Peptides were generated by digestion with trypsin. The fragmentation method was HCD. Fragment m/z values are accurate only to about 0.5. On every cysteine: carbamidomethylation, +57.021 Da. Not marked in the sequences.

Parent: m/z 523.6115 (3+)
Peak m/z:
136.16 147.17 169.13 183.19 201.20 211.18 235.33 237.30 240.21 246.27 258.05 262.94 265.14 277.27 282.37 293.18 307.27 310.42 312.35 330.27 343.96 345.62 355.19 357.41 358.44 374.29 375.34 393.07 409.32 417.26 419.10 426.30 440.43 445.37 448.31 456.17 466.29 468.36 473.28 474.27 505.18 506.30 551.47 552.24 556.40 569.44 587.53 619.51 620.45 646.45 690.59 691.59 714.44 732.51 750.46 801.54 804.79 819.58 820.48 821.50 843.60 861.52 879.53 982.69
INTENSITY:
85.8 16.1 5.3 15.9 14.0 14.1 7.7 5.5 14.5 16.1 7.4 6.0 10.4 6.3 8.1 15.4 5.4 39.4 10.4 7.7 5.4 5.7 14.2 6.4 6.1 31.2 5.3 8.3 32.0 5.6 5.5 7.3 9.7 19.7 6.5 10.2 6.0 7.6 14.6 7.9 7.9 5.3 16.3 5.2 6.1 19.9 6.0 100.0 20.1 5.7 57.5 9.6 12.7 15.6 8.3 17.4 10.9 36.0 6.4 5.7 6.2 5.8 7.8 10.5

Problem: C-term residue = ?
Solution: K, that is, lysine.

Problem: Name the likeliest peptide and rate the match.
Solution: EKDLTYEAPLYVK [secure, 99%]

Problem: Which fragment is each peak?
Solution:
136.16 Y immonium
147.17 y(1)
240.21 b(2)-H2O
246.27 y(2)
310.42 y(5)^2+
355.19 b(3)-H2O
409.32 y(3)
440.43 b(7)^2+
468.36 b(4)-H2O
569.44 b(5)-H2O
587.53 b(5)
619.51 y(5)
620.45 y(5) 13C
690.59 y(6)
691.59 y(6) 13C
750.46 b(6)
801.54 y(7)-H2O
819.58 y(7)
820.48 y(7) 13C
861.52 b(7)-H2O
879.53 b(7)
982.69 y(8)